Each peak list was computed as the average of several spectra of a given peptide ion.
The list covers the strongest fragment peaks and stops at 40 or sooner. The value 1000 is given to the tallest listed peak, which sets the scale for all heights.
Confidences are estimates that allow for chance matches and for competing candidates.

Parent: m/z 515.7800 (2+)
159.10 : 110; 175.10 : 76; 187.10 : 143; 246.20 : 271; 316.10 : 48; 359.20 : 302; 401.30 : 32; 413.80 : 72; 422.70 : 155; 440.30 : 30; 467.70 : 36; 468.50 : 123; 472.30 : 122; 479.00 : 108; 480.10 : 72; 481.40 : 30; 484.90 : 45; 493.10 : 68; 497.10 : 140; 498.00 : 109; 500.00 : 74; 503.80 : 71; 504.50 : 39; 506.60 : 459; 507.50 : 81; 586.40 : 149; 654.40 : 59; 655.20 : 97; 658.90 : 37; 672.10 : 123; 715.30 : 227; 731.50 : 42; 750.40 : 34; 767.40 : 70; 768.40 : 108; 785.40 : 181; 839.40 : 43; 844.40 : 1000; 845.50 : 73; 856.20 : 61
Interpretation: SVEENILAR
Reliability: 99%
Alternatives: none in contention
Elemental formula: C43H75N13O16; Monoisotopic mass: 1029.5455 Da; Matched intensity: 72%; Protein: Chromatin structure-remodeling complex subunit snf21 (snf21, Q9UTN6); Residues: 865-873; Taxon: Schizosaccharomyces pombe
Annotation: y1 at 175.10, y2 at 246.20, y3 at 359.20, y4 at 472.30, y5 at 586.40, y6 at 715.30, y7 at 844.40, y7^2+ at 422.70, b2 at 187.10, b3 at 316.10, b7 at 785.40, b6-H2O at 654.40, b6-NH3 at 655.20, b7-H2O at 767.40, b7-NH3 at 768.40, b8-NH3 at 839.40, a2 at 159.10, prec-H2O^2+ at 506.60, y7 isotope at 845.50

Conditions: The origin of the sample is Schizosaccharomyces pombe. Fragmentation = CID. Low-resolution MS/MS; allow 0.5 m/z on fragment masses.